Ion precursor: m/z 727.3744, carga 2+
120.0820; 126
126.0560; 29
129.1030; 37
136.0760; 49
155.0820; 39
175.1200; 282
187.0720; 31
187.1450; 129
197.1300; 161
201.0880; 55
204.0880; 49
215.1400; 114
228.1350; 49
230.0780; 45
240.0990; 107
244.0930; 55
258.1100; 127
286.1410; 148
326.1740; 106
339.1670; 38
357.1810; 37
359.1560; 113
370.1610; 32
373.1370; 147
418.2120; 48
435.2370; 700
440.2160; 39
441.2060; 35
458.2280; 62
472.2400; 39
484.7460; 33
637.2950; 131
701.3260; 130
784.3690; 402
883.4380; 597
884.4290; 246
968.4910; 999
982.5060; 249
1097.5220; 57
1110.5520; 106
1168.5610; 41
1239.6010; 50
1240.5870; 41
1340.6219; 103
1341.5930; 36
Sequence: LTEQVVFSDPYR (high)
Mods: none
Molecular formula: C66H100N16O21
Theoretical neutral mass: 1452.7249 Da
Precursor error: +6.4 ppm
Intensity explained: 61%
Backbone bonds with an ion: 8 of 11
Protein: Methylthioribose kinase (MTK, Q9C6D2)
Residues: 180-191
Species: Arabidopsis thaliana
Measured neutral mass: 1452.734 Da
Stretches of unproven order: L1-T2, S8-D9, P10-Y11
Fragment assignments: 120.08 is F immonium, 136.08 is Y immonium, 175.12 is y1, 187.15 is a2, 197.13 is b2-18, 215.14 is b2, 228.14 is int. QV, 240.10 is int. EQ-18, 258.11 is int. EQ, 326.17 is b3-18, 339.17 is int. EQV-18, 357.18 is int. EQV, 359.16 is int. TEQ, 418.21 is y3-17, 435.24 is y3, 458.23 is int. TEQV, 472.24 is b4, 637.30 is y5, 784.37 is y6, 883.44 is y7, 982.51 is y8, 1110.55 is y9, 1239.60 is y10

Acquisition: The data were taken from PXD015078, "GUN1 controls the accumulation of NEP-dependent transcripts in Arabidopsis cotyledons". The biological material was derived from Arabidopsis thaliana. The sample: strain: Col-0; genotype: wild type; material: seedlings (cotyledons); treatment: lincomycin; time: 6 days after sowing; extract: soluble protein fraction. The protein sample was treated with trypsin for digestion. The measurements were made on Q Exactive.